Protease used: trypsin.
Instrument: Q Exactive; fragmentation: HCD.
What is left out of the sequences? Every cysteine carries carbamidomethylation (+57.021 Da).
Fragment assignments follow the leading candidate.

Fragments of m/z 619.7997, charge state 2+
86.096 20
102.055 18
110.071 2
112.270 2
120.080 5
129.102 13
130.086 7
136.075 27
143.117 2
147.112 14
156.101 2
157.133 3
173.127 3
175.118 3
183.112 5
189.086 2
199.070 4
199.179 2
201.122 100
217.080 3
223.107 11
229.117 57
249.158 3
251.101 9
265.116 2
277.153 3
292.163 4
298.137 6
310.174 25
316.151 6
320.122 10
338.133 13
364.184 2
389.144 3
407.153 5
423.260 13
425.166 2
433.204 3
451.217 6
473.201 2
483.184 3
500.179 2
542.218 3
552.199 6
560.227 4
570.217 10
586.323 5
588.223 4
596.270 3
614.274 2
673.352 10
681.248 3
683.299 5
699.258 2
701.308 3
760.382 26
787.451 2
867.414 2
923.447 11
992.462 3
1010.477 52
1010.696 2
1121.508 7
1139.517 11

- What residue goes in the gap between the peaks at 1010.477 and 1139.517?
  The separation is 129.040, consistent with glutamate (E) at residue mass 129.043.

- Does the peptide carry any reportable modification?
  Modifications to report: none.

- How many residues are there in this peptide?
  The peptide has 10 residues.

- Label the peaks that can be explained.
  {"imm(L/I)": 86.10, "imm(E)": 102.06, "y1-H2O": 129.10, "y1-NH3": 130.09, "imm(Y)": 136.08, "y1": 147.11, "internal ES-CO": 189.09, "internal ES-H2O": 199.07, "a2": 201.12, "internal ES": 217.08, "internal SY-CO": 223.11, "b2": 229.12, "internal YI-CO": 249.16, "internal SY": 251.10, "internal YI": 277.15, "y2-H2O": 292.16, "b3-H2O": 298.14, "y2": 310.17, "b3": 316.15, "internal SYS-H2O": 320.12, "internal SYS": 338.13, "internal SYI": 364.18, "y3": 423.26, "internal SYSS": 425.17, "internal SSYI": 451.22, "y4": 586.32, "y5": 673.35, "y6": 760.38, "y7": 923.45, "y8-H2O": 992.46, "y8": 1010.48, "y9-H2O": 1121.51, "y9": 1139.52}

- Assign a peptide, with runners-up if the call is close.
  VESYSSYIYK, 0.99

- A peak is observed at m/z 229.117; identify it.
  The identity of the m/z 229.117 peak is b2: the first 2 residues (VE), charge 1+.

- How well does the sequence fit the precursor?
  Calculated m/z 619.8006 implies an error of -1.5 ppm.

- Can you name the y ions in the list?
  y1, y2, y3, y4, y5, y6, y7, y8 and y9.

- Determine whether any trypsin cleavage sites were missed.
  Zero missed sites.